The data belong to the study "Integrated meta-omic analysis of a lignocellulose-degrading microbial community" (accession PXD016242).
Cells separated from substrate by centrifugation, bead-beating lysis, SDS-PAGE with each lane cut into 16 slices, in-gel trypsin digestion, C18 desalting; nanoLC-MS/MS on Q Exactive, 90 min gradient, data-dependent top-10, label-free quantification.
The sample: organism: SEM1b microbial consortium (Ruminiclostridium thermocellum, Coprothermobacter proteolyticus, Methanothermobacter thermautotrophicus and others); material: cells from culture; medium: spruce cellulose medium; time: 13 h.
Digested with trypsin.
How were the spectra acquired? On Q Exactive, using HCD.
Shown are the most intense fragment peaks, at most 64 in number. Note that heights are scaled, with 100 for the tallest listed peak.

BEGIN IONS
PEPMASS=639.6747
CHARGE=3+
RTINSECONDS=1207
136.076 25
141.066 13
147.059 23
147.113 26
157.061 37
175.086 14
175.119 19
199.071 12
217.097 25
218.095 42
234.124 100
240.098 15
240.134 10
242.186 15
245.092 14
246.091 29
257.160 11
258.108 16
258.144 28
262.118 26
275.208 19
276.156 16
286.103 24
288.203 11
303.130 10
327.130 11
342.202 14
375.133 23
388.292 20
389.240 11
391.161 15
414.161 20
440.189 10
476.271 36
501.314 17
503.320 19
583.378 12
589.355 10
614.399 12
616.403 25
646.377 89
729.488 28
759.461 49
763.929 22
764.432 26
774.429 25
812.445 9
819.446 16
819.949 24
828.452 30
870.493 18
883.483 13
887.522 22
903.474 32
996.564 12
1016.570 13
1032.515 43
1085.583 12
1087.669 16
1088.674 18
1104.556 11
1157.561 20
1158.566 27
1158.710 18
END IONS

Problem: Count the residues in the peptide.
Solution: A total of 18 residues.

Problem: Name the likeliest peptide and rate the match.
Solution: NFEGSSHASSAILLDLKK
Estimated probability: 0.99
Other contenders: none close

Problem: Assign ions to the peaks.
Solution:
234.124	a2
828.452	y16++
729.488	y6
764.432	y15++ isotope
147.113	y1
262.118	b2
616.403	y5
819.949	y16-H2O++ isotope
763.929	y15++
388.292	y3
275.208	y2
503.320	y4
1158.710	y11
1088.674	y10 isotope
1087.669	y10
819.446	y16-H2O++
391.161	b3
245.092	b2-NH3
342.202	internal-LLD

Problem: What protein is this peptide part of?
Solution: DUF58 domain-containing protein (Cthe_1055, A3DEA8, Acetivibrio thermocellus), residues 222 to 239.

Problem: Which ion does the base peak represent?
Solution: The ion observed at m/z 234.124 is a2. It represents the first 2 residues (NF), charge 1+, minus CO.